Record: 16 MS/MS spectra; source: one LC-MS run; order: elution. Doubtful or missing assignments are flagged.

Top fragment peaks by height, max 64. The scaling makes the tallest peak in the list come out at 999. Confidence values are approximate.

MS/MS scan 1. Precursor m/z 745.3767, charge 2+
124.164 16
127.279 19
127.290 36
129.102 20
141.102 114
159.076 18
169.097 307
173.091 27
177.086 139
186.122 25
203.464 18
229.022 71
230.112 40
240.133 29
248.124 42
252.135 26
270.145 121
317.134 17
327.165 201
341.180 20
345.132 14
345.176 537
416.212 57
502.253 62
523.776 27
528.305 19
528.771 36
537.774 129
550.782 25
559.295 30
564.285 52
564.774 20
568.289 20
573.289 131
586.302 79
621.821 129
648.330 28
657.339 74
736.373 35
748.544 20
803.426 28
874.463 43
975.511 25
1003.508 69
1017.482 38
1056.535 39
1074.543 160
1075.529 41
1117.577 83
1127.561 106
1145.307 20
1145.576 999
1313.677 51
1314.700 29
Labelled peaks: [(141.10, "internal AP-CO"), (159.08, "y2-H2O"), (169.10, "internal AP"), (173.09, "internal TA"), (177.09, "y2"), (186.12, "internal KG"), (230.11, "y3-H2O"), (240.13, "internal AAP"), (248.12, "y3"), (252.14, "internal PAT-H2O"), (270.15, "internal PAT"), (327.17, "y4-H2O"), (341.18, "internal APAT"), (345.18, "y4"), (416.21, "y5"), (502.25, "b10^2+"), (528.77, "b11-H2O^2+"), (537.77, "b11^2+"), (564.29, "b12-H2O^2+"), (564.77, "b12-NH3^2+"), (573.29, "b12^2+"), (621.82, "b13^2+"), (648.33, "b14-H2O^2+"), (657.34, "b14^2+"), (736.37, "parent-H2O^2+"), (803.43, "b8"), (874.46, "b9"), (975.51, "a10"), (1003.51, "b10"), (1056.54, "b11-H2O"), (1074.54, "b11"), (1117.58, "a12"), (1127.56, "b12-H2O"), (1145.58, "b12"), (1313.68, "b14")]
First choice: KKGEGTTTAEAAPATG
Certainty: strong, 90%
Chemical formula: C61H104N18O25; Precursor error: -2.1 ppm; Observed mass: 1488.739 Da

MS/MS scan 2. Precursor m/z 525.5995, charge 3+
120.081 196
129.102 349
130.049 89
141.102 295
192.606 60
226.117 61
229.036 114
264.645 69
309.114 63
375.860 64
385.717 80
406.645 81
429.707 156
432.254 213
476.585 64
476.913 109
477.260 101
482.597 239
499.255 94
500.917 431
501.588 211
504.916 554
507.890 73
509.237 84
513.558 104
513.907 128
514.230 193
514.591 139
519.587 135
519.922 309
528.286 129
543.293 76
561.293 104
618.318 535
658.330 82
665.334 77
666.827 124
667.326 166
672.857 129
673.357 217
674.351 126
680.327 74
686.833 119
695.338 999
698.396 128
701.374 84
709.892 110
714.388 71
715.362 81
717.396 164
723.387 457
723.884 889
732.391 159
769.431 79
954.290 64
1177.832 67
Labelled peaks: [(226.12, "b2-NH3"), (429.71, "b8^2+"), (432.25, "y4"), (519.59, "parent-H2O^3+"), (519.92, "parent-NH3^3+"), (543.29, "b5"), (561.29, "y5"), (618.32, "y6"), (666.83, "y13^2+"), (667.33, "y13^2+ iso1"), (686.83, "y14-NH3^2+"), (695.34, "y14^2+"), (717.40, "y7")]
First choice: (cam)-KGGSRGEEVGELSRG
Certainty: weak, 60%
Other contenders: K(cam)GGSRGEEVGELSRG (very weak, 5%)
The doubt is over which residue is modified.
Observed mass: 1573.777 Da

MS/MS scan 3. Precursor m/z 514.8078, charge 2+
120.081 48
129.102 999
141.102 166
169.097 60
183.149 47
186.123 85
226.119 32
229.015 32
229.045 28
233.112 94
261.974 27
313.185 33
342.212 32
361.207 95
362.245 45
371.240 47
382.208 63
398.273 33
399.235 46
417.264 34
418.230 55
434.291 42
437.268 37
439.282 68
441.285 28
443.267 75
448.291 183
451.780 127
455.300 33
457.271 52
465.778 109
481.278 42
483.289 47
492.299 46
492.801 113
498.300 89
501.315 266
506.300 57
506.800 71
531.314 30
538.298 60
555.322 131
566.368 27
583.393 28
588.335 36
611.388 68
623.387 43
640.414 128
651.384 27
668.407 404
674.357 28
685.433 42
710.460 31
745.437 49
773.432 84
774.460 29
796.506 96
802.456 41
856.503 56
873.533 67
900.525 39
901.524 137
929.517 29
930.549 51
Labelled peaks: [(169.10, "b2-NH3"), (186.12, "b2"), (226.12, "b3-NH3"), (233.11, "y2"), (313.19, "internal GGVV"), (342.21, "b4"), (418.23, "y3"), (439.28, "b9-H2O^2+"), (441.29, "b5"), (448.29, "b9^2+"), (455.30, "internal VGIK(cam)"), (481.28, "b6-NH3"), (498.30, "b6"), (506.30, "parent-NH3^2+"), (506.80, "parent-NH3^2+ iso1"), (531.31, "y4"), (583.39, "a7"), (588.34, "y5"), (611.39, "b7"), (796.51, "b8"), (900.53, "y9")]
First choice: KGGVVGIK(cam)VD
Certainty: weak, 40%
Other contenders: (cam)-KGGVVGIKVD (very weak, 15%)
The doubt is over which residue is modified.
Observed mass: 1027.601 Da

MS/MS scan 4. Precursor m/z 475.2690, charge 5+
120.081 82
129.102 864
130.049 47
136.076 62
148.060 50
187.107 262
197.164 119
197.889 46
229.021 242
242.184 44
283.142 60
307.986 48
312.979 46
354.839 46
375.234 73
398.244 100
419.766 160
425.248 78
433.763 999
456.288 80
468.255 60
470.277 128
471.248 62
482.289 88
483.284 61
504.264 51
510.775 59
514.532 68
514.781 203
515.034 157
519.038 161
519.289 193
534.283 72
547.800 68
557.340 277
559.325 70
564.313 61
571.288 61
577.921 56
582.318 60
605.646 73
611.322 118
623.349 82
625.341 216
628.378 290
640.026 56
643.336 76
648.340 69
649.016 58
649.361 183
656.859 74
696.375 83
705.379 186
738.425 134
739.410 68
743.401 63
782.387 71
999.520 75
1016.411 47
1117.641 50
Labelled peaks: [(187.11, "y2"), (242.18, "b2"), (283.14, "internal PGQ"), (398.24, "b8^2+"), (425.25, "b9-NH3^2+"), (433.76, "b9^2+"), (456.29, "y4"), (468.26, "internal PGQKG"), (482.29, "b10^2+"), (557.34, "y5"), (559.33, "b12^2+"), (564.31, "y11^2+"), (582.32, "b18^3+"), (623.35, "b13^2+"), (628.38, "y6"), (648.34, "y13-NH3^2+"), (656.86, "y13^2+"), (696.38, "y14-H2O^2+"), (705.38, "y14^2+"), (743.40, "y7"), (999.52, "y10"), (1117.64, "b12")]
First choice: KIATPRGAAPPGQKGQAN(deam)ATRIPA
Certainty: very strong, 98%
Chemical formula: C102H174N34O31; Precursor error: +0.1 ppm; Observed mass: 2371.309 Da

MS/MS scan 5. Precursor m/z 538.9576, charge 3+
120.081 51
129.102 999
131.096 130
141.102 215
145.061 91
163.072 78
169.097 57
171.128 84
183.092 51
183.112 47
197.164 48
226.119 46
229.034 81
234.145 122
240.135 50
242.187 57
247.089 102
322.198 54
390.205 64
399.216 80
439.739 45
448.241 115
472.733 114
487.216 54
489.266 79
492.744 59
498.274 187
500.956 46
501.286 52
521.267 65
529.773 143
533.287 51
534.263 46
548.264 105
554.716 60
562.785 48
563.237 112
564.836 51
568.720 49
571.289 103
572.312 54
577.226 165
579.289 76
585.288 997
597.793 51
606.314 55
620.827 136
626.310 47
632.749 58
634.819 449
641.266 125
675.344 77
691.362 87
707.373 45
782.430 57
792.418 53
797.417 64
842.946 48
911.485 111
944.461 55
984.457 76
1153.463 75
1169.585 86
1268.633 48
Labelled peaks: [(120.08, "imm. F"), (183.11, "b2-NH3"), (234.15, "y2"), (472.73, "b8^2+"), (487.22, "b4"), (521.27, "b9^2+"), (533.29, "parent-NH3^3+"), (564.84, "y10^2+"), (585.29, "b10^2+"), (626.31, "b11-NH3^2+"), (634.82, "b11^2+"), (691.36, "b12^2+"), (944.46, "b8"), (1169.59, "b10"), (1268.63, "b11")]
First choice: KAD(cam)DGRPFPQVIKS
Certainty: very weak, 15%
Other contenders: KADD(cam)GRPFPQVIKS (very weak, 15%)
The doubt is over which residue is modified.
Observed mass: 1613.851 Da

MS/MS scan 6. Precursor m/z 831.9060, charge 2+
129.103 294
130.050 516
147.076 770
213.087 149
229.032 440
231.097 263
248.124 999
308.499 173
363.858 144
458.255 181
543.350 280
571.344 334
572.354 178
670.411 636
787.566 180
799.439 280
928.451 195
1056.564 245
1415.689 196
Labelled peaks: [(130.05, "y1-NH3"), (147.08, "y1"), (231.10, "y2-NH3"), (248.12, "y2"), (543.35, "a5"), (571.34, "b5"), (670.41, "b6"), (1056.56, "b9"), (1415.69, "b12")]
First choice: KETVIVEEQTEETQ
Certainty: strong, 90%
Chemical formula: C69H115N17O30; Precursor error: -1.3 ppm; Observed mass: 1661.797 Da

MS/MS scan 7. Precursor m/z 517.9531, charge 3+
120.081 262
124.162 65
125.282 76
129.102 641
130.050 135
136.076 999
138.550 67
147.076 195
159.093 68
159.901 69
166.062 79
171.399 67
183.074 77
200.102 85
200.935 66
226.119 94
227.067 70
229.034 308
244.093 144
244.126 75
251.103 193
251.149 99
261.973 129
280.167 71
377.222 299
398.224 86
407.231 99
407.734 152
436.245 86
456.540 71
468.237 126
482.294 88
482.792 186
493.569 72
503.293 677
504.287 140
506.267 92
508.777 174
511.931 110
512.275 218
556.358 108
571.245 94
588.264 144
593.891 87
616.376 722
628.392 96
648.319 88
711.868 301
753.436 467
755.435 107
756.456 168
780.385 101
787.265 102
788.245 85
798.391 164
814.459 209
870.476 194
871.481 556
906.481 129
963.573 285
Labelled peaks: [(226.12, "b2-H2O"), (244.13, "b2"), (377.22, "y7^2+"), (468.24, "b8^2+"), (482.29, "y9^2+"), (482.79, "y9^2+ iso1"), (503.29, "y5"), (511.93, "parent-NH3^3+"), (571.25, "b5-NH3"), (588.26, "b5"), (616.38, "y6"), (711.87, "y13^2+"), (753.44, "y7"), (780.39, "b7-H2O"), (798.39, "b7"), (963.57, "y9")]
First choice: KDDQTPLHISARLG picked at isotope +1
Certainty: strong, 90%
Chemical formula: C66H111N21O22; Observed mass: 1550.837 Da (M+1 peak)

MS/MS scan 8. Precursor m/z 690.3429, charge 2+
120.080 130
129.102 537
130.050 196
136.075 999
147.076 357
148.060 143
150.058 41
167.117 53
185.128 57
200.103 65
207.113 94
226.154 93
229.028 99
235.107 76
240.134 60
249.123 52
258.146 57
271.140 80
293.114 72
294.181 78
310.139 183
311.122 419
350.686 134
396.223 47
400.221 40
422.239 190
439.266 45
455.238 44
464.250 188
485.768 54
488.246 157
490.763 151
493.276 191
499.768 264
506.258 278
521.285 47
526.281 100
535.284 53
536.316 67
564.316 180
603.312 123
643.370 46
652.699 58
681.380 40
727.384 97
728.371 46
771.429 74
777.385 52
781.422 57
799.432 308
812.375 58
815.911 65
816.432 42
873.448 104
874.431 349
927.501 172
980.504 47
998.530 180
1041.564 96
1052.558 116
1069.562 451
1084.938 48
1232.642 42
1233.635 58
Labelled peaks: [(120.08, "imm. F"), (130.05, "y1-H2O"), (136.08, "imm. Y"), (148.06, "y1"), (200.10, "internal QA"), (207.11, "internal AY-CO"), (235.11, "internal AY"), (240.13, "b2-H2O"), (249.12, "internal FT"), (258.15, "b2"), (271.14, "internal QAA"), (293.11, "y2-H2O"), (294.18, "internal PPV"), (311.12, "y2"), (350.69, "b6^2+"), (396.22, "internal PVQA"), (400.22, "b7^2+"), (422.24, "internal PPVQ"), (455.24, "b8-H2O^2+"), (464.25, "b8^2+"), (488.25, "b4-H2O"), (490.76, "b9-H2O^2+"), (493.28, "internal PPVQA"), (499.77, "b9^2+"), (506.26, "b4"), (526.28, "b10-H2O^2+"), (535.28, "b10^2+"), (564.32, "internal PPVQAA"), (603.31, "b5"), (777.39, "y7"), (781.42, "b7-H2O"), (799.43, "b7"), (874.43, "y8"), (927.50, "b8"), (998.53, "b9"), (1069.56, "b10"), (1232.64, "b11"), (1233.64, "b11 iso1")]
First choice: KEFTPPVQAAYQ(deam)
Certainty: strong, 85%
Other contenders: KEFTPPVQAAYQ picked at isotope +1 (very weak, 10%)
Either deamidation, or the instrument picked a heavier isotope.
Chemical formula: C64H94N14O20; Precursor error: -4.1 ppm; Observed mass: 1378.671 Da

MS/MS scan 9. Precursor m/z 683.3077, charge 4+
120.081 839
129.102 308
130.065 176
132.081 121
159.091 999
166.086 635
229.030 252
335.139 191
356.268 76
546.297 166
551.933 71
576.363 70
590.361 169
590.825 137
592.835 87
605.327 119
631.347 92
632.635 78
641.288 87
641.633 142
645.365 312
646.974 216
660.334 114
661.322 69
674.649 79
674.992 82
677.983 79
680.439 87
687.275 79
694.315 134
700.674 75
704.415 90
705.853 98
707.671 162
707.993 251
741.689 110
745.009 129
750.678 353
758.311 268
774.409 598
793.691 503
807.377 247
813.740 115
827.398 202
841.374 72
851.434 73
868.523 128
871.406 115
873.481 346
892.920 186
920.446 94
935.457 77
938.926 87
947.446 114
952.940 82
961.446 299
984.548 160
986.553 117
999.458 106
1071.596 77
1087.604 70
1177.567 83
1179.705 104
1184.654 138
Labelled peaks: [(120.08, "imm. F"), (159.09, "imm. W"), (166.09, "y1"), (551.93, "b14^3+"), (641.29, "b16^3+"), (705.85, "b12^2+"), (707.67, "b18^3+"), (750.68, "b19^3+"), (793.69, "b20^3+"), (827.40, "b14^2+"), (892.92, "b15^2+"), (952.94, "b16-NH3^2+"), (961.45, "b16^2+"), (984.55, "b8"), (1071.60, "b9")]
First choice: KEIRSQLESHSDQN(deam)MHQAEEWF
Certainty: moderate, 70%
Other contenders: KEIRSQLESHSDQ(deam)NMHQAEEWF (very weak, 15%)
The doubt is over which residue is modified.
Observed mass: 2729.202 Da

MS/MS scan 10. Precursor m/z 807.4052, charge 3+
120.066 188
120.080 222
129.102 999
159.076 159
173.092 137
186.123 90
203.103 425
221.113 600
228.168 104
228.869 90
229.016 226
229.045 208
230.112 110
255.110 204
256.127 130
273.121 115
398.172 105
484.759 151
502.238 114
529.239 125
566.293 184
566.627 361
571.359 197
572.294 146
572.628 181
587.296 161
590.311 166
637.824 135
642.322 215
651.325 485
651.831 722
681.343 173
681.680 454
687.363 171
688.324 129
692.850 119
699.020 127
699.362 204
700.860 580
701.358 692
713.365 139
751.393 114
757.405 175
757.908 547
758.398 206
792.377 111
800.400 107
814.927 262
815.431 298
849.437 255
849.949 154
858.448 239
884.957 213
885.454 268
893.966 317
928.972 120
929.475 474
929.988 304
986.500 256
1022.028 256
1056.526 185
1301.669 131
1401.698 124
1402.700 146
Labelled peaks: [(120.07, "y1"), (120.08, "imm. F"), (203.10, "y2-H2O"), (221.11, "y2"), (228.17, "b2"), (230.11, "internal SAA"), (255.11, "internal NSA-H2O"), (273.12, "internal NSA"), (484.76, "b11^2+"), (571.36, "b6"), (642.32, "b14-H2O^2+"), (651.33, "b14^2+"), (651.83, "b14^2+ iso1"), (688.32, "y8-H2O"), (700.86, "b15^2+"), (701.36, "b15^2+ iso1"), (757.41, "b16^2+"), (849.44, "b18-NH3^2+"), (884.96, "b19-NH3^2+"), (885.45, "b19-NH3^2+ iso1"), (928.97, "b20^2+"), (1056.53, "b23-NH3^2+"), (1301.67, "b14")]
First choice: KVGGTKPAGGDFGEVLNSAANASATT
Certainty: strong, 90%
Chemical formula: C102H166N30O38; Precursor error: -1.7 ppm; Observed mass: 2419.194 Da

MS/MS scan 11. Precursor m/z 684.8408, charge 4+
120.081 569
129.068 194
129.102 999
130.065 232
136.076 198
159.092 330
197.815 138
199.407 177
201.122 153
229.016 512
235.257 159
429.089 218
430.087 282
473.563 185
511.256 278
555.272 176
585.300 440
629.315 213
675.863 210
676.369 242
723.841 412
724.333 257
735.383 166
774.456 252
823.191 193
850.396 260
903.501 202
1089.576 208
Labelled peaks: [(120.08, "imm. F"), (129.10, "y1-H2O"), (159.09, "imm. W"), (629.32, "y15^3+"), (723.84, "b12^2+"), (735.38, "b6"), (774.46, "y6"), (850.40, "b7"), (903.50, "y7"), (1089.58, "y8")]
First choice: KSRFTDDDKTDHLSWEWNLTIK picked at isotope +1
Certainty: strong, 90%
Chemical formula: C122H183N33O39; Observed mass: 2735.334 Da (M+1 peak)

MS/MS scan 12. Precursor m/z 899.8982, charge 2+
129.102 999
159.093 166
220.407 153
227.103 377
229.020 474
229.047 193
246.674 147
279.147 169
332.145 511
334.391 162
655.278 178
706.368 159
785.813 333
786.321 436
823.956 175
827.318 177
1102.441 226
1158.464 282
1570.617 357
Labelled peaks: [(159.09, "imm. W"), (332.15, "y3"), (655.28, "y5"), (785.81, "y12^2+"), (786.32, "y12^2+ iso1"), (1158.46, "y9"), (1570.62, "y12")]
First choice: KVPEWC(cam)LDDWHPSE picked at isotope +1
Certainty: strong, 90%
Chemical formula: C81H112N20O25S; Observed mass: 1797.782 Da (M+1 peak)

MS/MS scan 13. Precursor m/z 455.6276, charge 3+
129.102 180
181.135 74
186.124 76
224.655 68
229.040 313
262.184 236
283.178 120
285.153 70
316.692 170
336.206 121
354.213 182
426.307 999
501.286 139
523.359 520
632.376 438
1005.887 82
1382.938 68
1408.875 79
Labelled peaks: [(186.12, "internal GK"), (262.18, "b5^2+"), (283.18, "internal PGK"), (316.69, "y6^2+"), (354.21, "internal PGKA"), (426.31, "b4"), (523.36, "b5"), (632.38, "y6")]
First choice: KVVVPPLPGKAFL
Certainty: strong, 90%
Chemical formula: C68H113N15O14; Precursor error: +1.3 ppm; Observed mass: 1363.861 Da

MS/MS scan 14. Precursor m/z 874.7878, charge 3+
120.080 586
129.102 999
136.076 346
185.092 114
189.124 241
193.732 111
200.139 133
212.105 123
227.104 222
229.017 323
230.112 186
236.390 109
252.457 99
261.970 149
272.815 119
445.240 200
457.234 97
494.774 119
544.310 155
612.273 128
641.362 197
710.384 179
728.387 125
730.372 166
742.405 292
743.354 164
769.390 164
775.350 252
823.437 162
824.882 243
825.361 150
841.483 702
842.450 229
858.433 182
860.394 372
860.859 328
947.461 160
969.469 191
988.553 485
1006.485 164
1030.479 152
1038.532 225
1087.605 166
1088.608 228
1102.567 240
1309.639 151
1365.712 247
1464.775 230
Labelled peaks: [(120.08, "imm. F"), (136.08, "imm. Y"), (185.09, "internal SP"), (189.12, "y2"), (200.14, "b2"), (212.11, "internal QT-H2O"), (230.11, "internal QT"), (445.24, "b5"), (494.77, "b10^2+"), (544.31, "b11^2+"), (641.36, "b7"), (710.38, "b8-H2O"), (728.39, "b8"), (841.48, "b9"), (988.55, "b10"), (1038.53, "b20^2+"), (1087.61, "b11"), (1088.61, "b11 iso1"), (1102.57, "b21^2+"), (1365.71, "b13"), (1464.78, "b14")]
First choice: KATGSPVSIFVYDVKPGAEEQTQVA picked at isotope +1
Certainty: very strong, 98%
Chemical formula: C117H185N29O39; Observed mass: 2621.342 Da (M+1 peak)

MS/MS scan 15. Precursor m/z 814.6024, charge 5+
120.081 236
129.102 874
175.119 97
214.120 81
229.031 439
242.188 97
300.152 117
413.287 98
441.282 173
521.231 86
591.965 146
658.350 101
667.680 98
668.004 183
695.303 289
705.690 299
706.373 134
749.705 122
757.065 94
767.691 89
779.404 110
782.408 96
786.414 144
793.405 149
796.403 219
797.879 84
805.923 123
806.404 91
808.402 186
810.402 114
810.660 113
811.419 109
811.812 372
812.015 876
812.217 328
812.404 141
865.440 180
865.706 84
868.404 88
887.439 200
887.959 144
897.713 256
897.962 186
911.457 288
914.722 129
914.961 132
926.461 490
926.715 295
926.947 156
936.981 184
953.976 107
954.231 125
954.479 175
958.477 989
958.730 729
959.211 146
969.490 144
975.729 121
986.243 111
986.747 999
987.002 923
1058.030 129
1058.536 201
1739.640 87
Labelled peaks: [(120.08, "imm. F"), (413.29, "a5"), (441.28, "b5"), (521.23, "y4"), (591.97, "b16^3+"), (667.68, "b18^3+"), (695.30, "y6"), (705.69, "b19^3+"), (779.40, "b14^2+"), (808.40, "y7"), (887.44, "b16^2+"), (911.46, "y16^2+"), (936.98, "b17^2+"), (1058.03, "b19^2+"), (1058.54, "b19^2+ iso1")]
First choice: KAAAVPVEFQEHHLSEVQNMASEEKLEQVLSSMKEN picked at isotope +2
Certainty: strong, 85%
Chemical formula: C174H280N48O60S2; Observed mass: 4067.976 Da (M+2 peak)

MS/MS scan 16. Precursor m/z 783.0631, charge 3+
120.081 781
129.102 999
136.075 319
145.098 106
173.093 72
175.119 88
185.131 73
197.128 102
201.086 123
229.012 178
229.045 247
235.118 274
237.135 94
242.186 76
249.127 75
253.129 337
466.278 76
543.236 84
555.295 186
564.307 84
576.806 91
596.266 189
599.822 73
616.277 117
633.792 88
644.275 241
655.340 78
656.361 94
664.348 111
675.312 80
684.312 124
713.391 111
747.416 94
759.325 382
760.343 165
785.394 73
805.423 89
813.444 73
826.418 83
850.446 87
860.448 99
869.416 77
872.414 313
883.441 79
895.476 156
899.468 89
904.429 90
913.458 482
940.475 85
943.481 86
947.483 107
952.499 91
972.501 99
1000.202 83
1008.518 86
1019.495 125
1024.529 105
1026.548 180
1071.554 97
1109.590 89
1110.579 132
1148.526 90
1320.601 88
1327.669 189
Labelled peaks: [(120.08, "imm. F"), (136.08, "imm. Y"), (145.10, "internal TA-CO"), (173.09, "internal TA"), (201.09, "internal AE"), (235.12, "y2-H2O"), (237.14, "internal VH"), (242.19, "b2"), (253.13, "y2"), (555.30, "b11-H2O^2+"), (564.31, "b11^2+"), (596.27, "y5"), (599.82, "b12^2+"), (655.34, "b13-H2O^2+"), (656.36, "b6"), (664.35, "b13^2+"), (713.39, "b7"), (759.33, "y6"), (872.41, "y7"), (913.46, "b9"), (1008.52, "b10-H2O"), (1019.50, "y8"), (1026.55, "b10"), (1109.59, "b11-H2O"), (1110.58, "b11-NH3"), (1148.53, "y9"), (1320.60, "y11"), (1327.67, "b13")]
First choice: KIEIGDGAELTAEFLYDEVHP picked at isotope +1
Certainty: strong, 90%
Chemical formula: C106H160N24O36; Observed mass: 2346.167 Da (M+1 peak)

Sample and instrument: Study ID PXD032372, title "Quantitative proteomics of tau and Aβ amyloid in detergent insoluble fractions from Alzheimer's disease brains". The sample was sourced from Homo sapiens. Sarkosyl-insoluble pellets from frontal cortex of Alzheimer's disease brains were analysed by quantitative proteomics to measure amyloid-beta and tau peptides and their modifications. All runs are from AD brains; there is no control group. Recorded for this sample: material: frontal cortex; clinical group: Alzheimer's disease. The enzyme used for digestion was Lys-N. Acquisition details: instrument Orbitrap Eclipse, fragmentation HCD.